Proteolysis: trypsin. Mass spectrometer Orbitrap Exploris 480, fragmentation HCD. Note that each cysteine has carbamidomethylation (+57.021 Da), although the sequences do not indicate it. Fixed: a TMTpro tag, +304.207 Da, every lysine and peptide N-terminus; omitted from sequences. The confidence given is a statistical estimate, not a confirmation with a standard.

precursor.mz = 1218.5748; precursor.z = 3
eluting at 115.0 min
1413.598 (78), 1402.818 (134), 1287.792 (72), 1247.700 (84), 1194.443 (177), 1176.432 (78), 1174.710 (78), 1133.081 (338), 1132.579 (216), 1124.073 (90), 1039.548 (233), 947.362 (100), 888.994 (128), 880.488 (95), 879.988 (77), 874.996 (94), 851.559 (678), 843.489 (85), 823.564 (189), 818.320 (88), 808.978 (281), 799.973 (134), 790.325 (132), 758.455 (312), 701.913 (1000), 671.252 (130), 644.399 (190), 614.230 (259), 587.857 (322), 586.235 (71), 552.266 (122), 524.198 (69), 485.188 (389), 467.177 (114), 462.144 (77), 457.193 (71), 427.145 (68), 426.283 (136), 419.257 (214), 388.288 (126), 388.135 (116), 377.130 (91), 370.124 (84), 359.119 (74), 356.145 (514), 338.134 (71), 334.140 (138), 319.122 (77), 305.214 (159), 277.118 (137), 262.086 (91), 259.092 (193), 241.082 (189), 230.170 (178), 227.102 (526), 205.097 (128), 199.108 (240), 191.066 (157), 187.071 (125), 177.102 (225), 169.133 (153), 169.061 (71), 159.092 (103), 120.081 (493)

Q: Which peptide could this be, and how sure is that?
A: NKPPEIDITCWDADPVPEEEEGFEGGD
Assignment confidence: 0.99
Competing matches: none

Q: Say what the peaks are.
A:
191.066	y2
377.130	y4
524.198	y5
1194.443	y11
419.257	b1
851.559	b2
426.283	b2++
1174.710	b5
587.857	b5++
1287.792	b6
644.399	b6++
1402.818	b7
701.913	b7++
758.455	b8++
808.978	b9++
888.994	b10++
1039.548	b12++
1132.579	b14++
359.119	y4-H2O
1176.432	y11-H2O
799.973	b9-H2O++
879.988	b10-H2O++
880.488	b10-NH3++
1124.073	b14-NH3++
823.564	a2
177.102	GF-CO internal
187.071	DA internal
199.108	PE-CO internal
205.097	GF internal
227.102	PE internal
241.082	EE-H2O internal
259.092	EE internal
262.086	TC internal
277.118	FE internal
334.140	EGF internal
338.134	PEE-H2O internal
356.145	PEE internal
370.124	EEE-H2O internal
388.135	EEE internal
462.144	CWD internal
485.188	PEEE internal
552.266	PPEID internal
614.230	PEEEE internal
671.252	PEEEEG internal
120.081	Imm-F
159.092	Imm-W
305.214	whole tag
1133.081	b14++ 13C

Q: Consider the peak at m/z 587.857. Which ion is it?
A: For m/z 587.857, the assignment is b5++: the first 5 residues (NKPPE), charge 2+.

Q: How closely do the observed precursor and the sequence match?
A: Calc. m/z 1218.5744, error +0.4 ppm.